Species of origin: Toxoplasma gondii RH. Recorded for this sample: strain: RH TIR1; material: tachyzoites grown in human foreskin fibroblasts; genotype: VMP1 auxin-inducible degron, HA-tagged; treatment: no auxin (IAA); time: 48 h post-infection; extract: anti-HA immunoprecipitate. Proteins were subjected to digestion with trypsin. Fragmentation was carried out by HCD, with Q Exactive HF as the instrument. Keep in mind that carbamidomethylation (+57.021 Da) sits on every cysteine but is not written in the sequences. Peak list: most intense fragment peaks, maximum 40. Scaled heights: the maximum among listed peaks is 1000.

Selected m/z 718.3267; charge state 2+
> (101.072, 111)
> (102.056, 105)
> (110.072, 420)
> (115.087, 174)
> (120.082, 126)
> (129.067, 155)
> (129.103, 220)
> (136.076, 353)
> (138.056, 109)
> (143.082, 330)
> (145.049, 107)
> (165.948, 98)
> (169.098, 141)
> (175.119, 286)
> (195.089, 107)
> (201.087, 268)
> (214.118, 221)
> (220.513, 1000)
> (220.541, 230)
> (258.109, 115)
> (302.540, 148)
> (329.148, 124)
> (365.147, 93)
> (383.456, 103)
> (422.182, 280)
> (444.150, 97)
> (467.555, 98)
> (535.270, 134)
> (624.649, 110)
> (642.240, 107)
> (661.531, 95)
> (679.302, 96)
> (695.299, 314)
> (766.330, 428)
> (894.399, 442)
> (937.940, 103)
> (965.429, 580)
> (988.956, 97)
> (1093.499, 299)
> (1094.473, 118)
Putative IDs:
* AAAEQAQACLSCR (99%)
PTMs: only the fixed ones
Formula: C55H94N20O21S2
Precursor error: +3.1 ppm
Explained intensity: 49%
Organism: Toxoplasma gondii
Order not fixed by the main ion series: S11-C12
Peak identities: 965.429 y8; 894.399 y7; 766.330 y6; 143.082 b2; 695.299 y5; 1093.499 y9; 175.119 y1; 422.182 y3; 201.087 AE internal; 214.118 b3; 115.087 a2; 535.270 y4; 329.148 AEQ internal; 258.109 EQ internal; 101.072 immonium Q; 102.056 immonium E